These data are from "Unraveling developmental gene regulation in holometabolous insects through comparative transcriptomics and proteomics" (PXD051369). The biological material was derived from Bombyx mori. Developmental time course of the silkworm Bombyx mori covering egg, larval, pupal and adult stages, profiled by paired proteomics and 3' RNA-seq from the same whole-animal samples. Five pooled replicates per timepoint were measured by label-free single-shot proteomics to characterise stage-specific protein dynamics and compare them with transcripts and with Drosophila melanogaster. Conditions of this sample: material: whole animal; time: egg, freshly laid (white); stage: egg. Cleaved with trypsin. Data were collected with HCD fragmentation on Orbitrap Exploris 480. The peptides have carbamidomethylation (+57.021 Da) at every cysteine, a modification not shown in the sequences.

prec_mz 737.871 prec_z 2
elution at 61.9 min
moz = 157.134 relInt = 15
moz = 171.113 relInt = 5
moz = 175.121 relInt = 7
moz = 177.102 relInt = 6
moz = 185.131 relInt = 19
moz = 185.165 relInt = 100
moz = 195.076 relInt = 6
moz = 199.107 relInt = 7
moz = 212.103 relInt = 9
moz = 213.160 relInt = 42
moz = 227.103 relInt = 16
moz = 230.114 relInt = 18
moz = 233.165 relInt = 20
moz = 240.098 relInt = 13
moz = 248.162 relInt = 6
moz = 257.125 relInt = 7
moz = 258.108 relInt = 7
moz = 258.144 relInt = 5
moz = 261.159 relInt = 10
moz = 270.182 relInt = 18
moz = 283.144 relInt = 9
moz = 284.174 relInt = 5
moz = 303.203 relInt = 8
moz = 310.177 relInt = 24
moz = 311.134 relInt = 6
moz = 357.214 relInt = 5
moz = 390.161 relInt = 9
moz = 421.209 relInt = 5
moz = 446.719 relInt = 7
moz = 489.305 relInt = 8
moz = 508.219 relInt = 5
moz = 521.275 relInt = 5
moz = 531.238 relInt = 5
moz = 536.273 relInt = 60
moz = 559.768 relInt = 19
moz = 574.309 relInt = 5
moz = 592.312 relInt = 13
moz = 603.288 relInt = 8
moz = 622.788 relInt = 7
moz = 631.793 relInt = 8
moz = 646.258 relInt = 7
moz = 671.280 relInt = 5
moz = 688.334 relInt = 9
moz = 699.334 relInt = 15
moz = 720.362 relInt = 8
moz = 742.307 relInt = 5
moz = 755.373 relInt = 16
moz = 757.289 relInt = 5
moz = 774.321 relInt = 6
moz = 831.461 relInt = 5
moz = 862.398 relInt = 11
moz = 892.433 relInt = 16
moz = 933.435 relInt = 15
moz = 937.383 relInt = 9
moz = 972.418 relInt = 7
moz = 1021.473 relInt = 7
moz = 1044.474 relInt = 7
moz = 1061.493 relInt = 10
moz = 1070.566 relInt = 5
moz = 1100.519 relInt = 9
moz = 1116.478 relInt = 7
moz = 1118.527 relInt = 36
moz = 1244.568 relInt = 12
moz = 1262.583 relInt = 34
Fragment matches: 171.113 -> int. IG; 185.165 -> a2; 199.107 -> int. PE-CO; 213.160 -> b2; 227.103 -> int. PE; 258.144 -> int. IGS; 270.182 -> b3; 303.203 -> y3; 357.214 -> b4; 446.719 -> y7(2+); 521.275 -> y4; 559.768 -> y9(2+); 592.312 -> y5; 603.288 -> y10(2+); 622.788 -> y11-H2O(2+); 631.793 -> y11(2+); 688.334 -> y12(2+); 720.362 -> b7; 755.373 -> y6; 892.433 -> y7; 1021.473 -> y8; 1100.519 -> y9-H2O; 1118.527 -> y9; 1244.568 -> y11-H2O; 1262.583 -> y11
Possible sequences:
* VIGSPEHYAW[+31.9898]GVK (probable)
PTMs: dioxidation on W10; Molecular formula: C68H99N17O20; Bonds covered: 10 of 12; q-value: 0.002; Observed mass: 1473.727 Da; Stretches of unproven order: G11-K13